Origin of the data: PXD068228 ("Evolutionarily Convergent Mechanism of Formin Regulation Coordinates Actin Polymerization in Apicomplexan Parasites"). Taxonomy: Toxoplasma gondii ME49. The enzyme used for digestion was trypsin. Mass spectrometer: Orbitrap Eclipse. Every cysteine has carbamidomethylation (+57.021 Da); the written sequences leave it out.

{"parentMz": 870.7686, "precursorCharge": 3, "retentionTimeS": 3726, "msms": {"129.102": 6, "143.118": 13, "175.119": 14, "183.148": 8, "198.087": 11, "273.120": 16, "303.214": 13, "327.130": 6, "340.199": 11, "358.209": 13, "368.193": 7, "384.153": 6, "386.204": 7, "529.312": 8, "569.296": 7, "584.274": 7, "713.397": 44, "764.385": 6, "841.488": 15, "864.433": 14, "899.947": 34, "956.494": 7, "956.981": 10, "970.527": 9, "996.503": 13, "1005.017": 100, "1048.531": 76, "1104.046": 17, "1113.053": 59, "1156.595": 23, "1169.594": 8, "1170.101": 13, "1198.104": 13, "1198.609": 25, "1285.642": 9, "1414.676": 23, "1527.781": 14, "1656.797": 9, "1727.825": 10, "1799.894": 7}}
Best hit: GSAGLESPIAAELEEGEEKPSPEKR
Est. probability: 99%
Other contenders: none in contention
Chemical formula: C110H180N30O43 | Theoretical neutral mass: 2609.2821 Da | Precursor error: +0.7 ppm | Intensity explained: 89% | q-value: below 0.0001 | Source protein: RNA helicase-1 (TGME49_210370, A0A125YV61) | Observed mass: 2609.284 Da | Order not fixed by the main ion series: G1-A3, G16-E17, P20-S21, P22-E23
Peaks accounted for: 1005.017 [y18(2+)], 1048.531 [y19(2+)], 1113.053 [y20(2+)], 713.397 [y6], 899.947 [y16(2+)], 1198.609 [y22(2+) isotope], 1156.595 [y10], 1414.676 [y12], 1104.046 [y20-18(2+)], 273.120 [b4], 841.488 [y7], 864.433 [y15(2+)], 175.119 [y1], 1527.781 [y13], 303.214 [y2], 358.209 [a5], 1170.101 [y21(2+) isotope], 996.503 [y18-17(2+)], 1198.104 [y22(2+)], 198.087 [b3-18], 1727.825 [y15], 970.527 [y8], 1656.797 [y14], 1285.642 [y11], 529.312 [y4], 1169.594 [y21(2+)], 368.193 [b5-18], 584.274 [b7-18], 956.494 [y17(2+)], 386.204 [b5], 764.385 [y13(2+)]